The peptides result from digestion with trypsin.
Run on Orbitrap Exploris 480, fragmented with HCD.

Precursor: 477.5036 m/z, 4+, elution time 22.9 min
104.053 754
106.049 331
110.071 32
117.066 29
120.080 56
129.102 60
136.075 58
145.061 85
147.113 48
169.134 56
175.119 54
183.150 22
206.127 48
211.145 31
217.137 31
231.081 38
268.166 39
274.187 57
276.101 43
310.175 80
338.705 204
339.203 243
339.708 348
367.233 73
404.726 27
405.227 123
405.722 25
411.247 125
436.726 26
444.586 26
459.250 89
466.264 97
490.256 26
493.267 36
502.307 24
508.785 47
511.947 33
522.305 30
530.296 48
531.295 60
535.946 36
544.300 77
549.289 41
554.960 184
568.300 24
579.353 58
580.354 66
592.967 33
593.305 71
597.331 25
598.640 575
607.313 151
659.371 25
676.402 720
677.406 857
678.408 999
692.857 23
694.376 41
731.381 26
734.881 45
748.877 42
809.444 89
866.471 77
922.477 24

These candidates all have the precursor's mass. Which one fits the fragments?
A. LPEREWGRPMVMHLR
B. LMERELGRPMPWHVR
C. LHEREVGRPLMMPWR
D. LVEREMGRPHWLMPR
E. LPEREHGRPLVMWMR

Choice B, LMERELGRPMPWHVR. Per candidate, the matched b and y ions number 3 for A, 14 for B, 2 for C, 2 for D and 3 for E.

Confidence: secure
Marked peaks:
mz,ion
175.119,y1
274.187,y2
411.247,y3
206.127,y3 2+
597.331,y4
694.376,y5
922.477,y7
568.300,y9 2+
511.947,y12 3+
554.960,y13 3+
598.640,y14 3+
493.267,b8 2+
607.313,b10 2+
748.877,b12 2+
217.137,a2
104.053,imm. M
110.071,imm. H
Looks chimeric with: SGMPLGVYK (2+, m/z 476.25): b2 145.061, y1 147.113, b3 276.101, y2 310.175, y4 466.264, y5 579.353, y6 676.402